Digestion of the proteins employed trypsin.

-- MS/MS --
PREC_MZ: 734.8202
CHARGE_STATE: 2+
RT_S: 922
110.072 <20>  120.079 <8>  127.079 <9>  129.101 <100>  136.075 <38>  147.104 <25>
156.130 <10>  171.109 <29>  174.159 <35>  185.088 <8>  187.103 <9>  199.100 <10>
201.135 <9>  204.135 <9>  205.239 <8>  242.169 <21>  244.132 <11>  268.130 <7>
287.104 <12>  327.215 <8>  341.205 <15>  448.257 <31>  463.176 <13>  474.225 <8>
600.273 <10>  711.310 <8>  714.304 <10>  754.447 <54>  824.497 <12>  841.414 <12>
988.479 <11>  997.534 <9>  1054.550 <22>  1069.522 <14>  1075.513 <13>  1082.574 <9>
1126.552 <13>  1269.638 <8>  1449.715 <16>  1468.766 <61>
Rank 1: DDYSFIQHGSDGK 0.90
PTMs: none
Theoretical neutral mass: 1467.6266 Da
Explained intensity: 31%
Bonds covered: 5 of 12
Fragment matches: 204.135 [y2]; 600.273 [y6]; 841.414 [y8]; 988.479 [y9]; 1075.513 [y10]; 129.101 [y1-H2O]; 711.310 [y7-NH3]; 110.072 [immonium H]; 120.079 [immonium F]; 136.075 [immonium Y]